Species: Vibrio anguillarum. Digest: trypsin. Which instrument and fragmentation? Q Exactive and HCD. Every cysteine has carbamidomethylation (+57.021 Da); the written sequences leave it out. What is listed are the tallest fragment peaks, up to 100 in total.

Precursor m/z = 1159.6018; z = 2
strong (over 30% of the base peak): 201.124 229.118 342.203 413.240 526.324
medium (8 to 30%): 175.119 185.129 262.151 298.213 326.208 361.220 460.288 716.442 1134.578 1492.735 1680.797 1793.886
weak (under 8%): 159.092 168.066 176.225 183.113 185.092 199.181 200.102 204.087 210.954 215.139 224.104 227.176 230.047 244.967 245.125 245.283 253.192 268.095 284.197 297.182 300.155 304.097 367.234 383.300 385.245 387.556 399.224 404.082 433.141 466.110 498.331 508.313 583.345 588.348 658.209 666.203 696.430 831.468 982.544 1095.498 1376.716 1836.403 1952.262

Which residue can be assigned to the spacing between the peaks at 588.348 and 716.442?
They sit 128.094 apart, and that matches lysine (K) (residue mass 128.095).

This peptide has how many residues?
Its length is 21 residues.

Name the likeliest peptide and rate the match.
DIIAILGMDELSESDKQVVSR
Probability correct: 99%

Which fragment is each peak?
[(175.119, "y1"), (262.151, "y2"), (361.220, "y3"), (460.288, "y4"), (588.348, "y5"), (716.442, "y6"), (831.468, "y7"), (1134.578, "y10"), (229.118, "b2"), (342.203, "b3"), (413.240, "b4"), (526.324, "b5"), (696.430, "b7"), (245.125, "y2-NH3"), (508.313, "b5-H2O"), (201.124, "a2"), (385.245, "a4"), (498.331, "a5"), (185.129, "IA internal"), (199.181, "II-CO internal"), (227.176, "II internal"), (284.197, "ILG internal"), (298.213, "IIA internal"), (304.097, "GMD internal"), (433.141, "GMDE internal")]

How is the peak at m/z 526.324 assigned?
m/z 526.324 is identified as b5, representing the first 5 residues (DIIAI), charge 1+.

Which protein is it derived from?
ATP synthase subunit beta (atpD, A0A191W7F8), residues 380 to 400.

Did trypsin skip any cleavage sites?
missed=1; after K16.

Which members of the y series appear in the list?
y1, y2, y3, y4, y5, y6, y7 and y10.